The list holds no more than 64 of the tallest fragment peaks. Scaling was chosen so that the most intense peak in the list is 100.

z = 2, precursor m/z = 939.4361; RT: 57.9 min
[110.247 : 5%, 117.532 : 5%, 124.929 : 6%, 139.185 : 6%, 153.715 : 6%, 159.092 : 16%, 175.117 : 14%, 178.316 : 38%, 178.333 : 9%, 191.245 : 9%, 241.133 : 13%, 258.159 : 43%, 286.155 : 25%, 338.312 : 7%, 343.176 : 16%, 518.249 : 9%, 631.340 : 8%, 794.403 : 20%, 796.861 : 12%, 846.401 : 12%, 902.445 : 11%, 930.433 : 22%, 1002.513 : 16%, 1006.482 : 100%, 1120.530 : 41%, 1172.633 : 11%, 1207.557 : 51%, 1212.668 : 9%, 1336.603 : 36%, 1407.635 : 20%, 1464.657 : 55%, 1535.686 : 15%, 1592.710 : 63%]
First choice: WVGAGAESNPDYLEVDR (0.99)
Share of listed intensity explained: 78% | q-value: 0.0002 | Source protein: Pyridoxal phosphate-dependent transferase (FGENESH: predicted gene_15.60, A0A0K3CPL2) | Measured neutral mass: 1876.858 Da | Stretches of unproven order: P10-D11, L13-D16
Explained peaks:
- y8, 1006.482
- y15, 1592.710
- y13, 1464.657
- y10, 1207.557
- a2, 258.159
- y9, 1120.530
- y11, 1336.603
- b2, 286.155
- prec-H2O^2, 930.433
- y12, 1407.635
- y6, 794.403
- b3, 343.176
- Imm-W, 159.092
- y14, 1535.686
- y1, 175.117
- y15^2, 796.861
- y16^2, 846.401
- y5, 631.340

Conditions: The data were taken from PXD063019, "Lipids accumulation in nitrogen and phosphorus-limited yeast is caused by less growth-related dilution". Species in the dataset: Yarrowia lipolytica and Rhodotorula toruloides. Recorded for this sample: strain: IFO0880; material: cells; method: label-free data-dependent acquisition, Orbitrap Fusion Lumos. enzyme=trypsin. Frag. method: HCD.